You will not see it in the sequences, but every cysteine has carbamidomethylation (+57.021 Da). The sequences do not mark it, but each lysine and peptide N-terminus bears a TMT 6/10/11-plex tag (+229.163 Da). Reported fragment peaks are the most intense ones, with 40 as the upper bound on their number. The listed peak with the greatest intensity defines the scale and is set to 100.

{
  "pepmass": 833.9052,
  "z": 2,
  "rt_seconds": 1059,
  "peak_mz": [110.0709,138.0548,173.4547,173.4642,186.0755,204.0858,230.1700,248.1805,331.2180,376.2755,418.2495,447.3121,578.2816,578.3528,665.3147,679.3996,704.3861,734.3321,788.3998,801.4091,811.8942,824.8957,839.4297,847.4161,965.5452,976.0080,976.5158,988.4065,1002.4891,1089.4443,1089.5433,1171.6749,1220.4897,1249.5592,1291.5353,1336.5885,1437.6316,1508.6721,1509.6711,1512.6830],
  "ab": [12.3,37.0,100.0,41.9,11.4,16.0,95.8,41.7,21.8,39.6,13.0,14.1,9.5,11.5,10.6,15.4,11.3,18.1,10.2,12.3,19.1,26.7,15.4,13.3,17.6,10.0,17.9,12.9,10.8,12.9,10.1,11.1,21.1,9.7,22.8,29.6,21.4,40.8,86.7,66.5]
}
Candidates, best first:
* TSCSYCTMAK | firm
PTMs: only the fixed ones
Calculated mass: 1665.7930 Da
Precursor mass error: +1.7 ppm
Matched intensity: 39%
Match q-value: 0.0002
Source protein: Glutaredoxin-2, mitochondrial (GLRX2, Q9NS18)
Order not shown by the fragments: none
Fragment annotation: 230.1700 cleaved tag | 331.2180 b1 | 376.2755 y1 | 418.2495 b2 | 447.3121 y2 | 578.2816 b3 | 578.3528 y3 | 665.3147 b4 | 679.3996 y4 | 824.8957 precursor-H2O^2+ | 839.4297 y5 | 988.4065 b6 | 1002.4891 y6 | 1089.4443 b7 | 1220.4897 b8 | 1249.5592 y8 | 1291.5353 b9 | 1336.5885 y9

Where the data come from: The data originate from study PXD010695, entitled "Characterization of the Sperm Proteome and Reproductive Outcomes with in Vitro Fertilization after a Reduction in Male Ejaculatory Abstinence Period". The sample was prepared from Homo sapiens. Sample details: material: sperm from semen; clinical group: normal. For digestion, trypsin was used. Peptides were fragmented with HCD and the spectra were recorded on Orbitrap Fusion.